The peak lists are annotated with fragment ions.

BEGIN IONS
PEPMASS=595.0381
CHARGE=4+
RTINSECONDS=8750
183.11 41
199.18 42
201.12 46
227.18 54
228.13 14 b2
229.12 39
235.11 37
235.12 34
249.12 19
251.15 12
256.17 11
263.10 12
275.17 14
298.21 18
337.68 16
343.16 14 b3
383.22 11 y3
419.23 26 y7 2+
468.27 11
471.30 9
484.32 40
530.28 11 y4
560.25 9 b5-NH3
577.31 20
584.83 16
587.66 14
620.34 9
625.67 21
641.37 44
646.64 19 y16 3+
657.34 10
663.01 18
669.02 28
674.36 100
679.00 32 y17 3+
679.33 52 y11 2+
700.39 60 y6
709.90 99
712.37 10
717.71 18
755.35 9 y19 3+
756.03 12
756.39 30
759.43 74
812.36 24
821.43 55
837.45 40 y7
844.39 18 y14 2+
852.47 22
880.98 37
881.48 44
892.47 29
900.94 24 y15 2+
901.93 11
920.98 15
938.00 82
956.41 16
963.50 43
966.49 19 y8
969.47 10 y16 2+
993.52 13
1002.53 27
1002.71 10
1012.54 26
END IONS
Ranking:
1) INDPHLNDTYDIEHGLFHAR (confident)
Modified residues: none
Molecular formula: C105H153N31O33
Monoisotopic mass: 2376.1247 Da
Precursor error: -0.6 ppm
Share of listed intensity explained: 20%
Cleavages seen: 12 of 19
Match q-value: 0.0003
Protein's organism: Chlorobaculum tepidum
Neutral mass: 2376.123 Da
Cleavage: one end was not made by the enzyme
Residues the ladder does not order: N7-T9, Y10-I12, G15-L16, H18-R20

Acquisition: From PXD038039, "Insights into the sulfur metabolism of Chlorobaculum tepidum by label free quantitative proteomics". Derived from Chlorobaculum tepidum TLS. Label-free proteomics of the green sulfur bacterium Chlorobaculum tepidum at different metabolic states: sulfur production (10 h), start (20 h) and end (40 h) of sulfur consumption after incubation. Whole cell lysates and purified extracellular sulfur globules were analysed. Recorded for this sample: material: whole cell lysate; time: 40 hours post incubation. Proteolytic enzyme: trypsin. Frag. method: HCD.